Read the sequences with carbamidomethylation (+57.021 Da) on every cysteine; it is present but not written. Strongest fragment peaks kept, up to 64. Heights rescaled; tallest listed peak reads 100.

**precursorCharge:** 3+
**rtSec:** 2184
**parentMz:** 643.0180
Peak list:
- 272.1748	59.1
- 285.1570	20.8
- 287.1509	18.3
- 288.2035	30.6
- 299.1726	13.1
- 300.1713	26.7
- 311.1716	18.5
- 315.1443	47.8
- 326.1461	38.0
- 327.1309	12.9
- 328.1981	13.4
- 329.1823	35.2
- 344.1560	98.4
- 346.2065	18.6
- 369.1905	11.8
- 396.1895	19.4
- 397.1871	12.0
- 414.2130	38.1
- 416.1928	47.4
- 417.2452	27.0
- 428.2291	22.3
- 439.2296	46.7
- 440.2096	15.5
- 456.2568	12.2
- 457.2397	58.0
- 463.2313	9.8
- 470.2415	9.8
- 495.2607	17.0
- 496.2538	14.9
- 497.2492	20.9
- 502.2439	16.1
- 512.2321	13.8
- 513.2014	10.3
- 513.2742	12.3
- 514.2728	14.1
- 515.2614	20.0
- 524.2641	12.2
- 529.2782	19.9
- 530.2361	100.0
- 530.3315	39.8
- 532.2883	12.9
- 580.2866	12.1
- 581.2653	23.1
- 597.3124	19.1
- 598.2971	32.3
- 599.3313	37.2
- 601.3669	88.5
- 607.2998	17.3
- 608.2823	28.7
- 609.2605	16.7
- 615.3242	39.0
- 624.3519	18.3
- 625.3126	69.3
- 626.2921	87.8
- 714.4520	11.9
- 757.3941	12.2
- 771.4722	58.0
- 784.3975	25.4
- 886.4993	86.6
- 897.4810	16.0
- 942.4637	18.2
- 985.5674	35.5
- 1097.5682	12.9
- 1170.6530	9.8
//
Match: EVGQVMLGQVDGLALEIR
Estimated probability: 0.99
Modifications: none; Share of listed intensity explained: 31%; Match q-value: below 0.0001; Taxon: Myxococcus xanthus; Observed mass: 1926.032 Da; Stretches of unproven order: E1-L7, G8-Q9, I17-R18
Annotated peaks: 288.2035 [y2], 417.2452 [y3], 530.3315 [y4], 601.3669 [y5], 714.4520 [y6], 771.4722 [y7], 886.4993 [y8], 985.5674 [y9], 1170.6530 [y11], 757.3941 [b7], 942.4637 [b9], 396.1895 [b4-H2O], 495.2607 [b5-H2O], 626.2921 [b6-H2O], 285.1570 [internal VGQ], 299.1726 [internal LGQ]

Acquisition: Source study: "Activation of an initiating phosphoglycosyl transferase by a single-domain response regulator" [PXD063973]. Sample source (organism): Myxococcus xanthus DK 1622. Sample conditions: strain: DK1622 background; material: cells. Protease: trypsin. These are HCD spectra acquired on Orbitrap Exploris 480.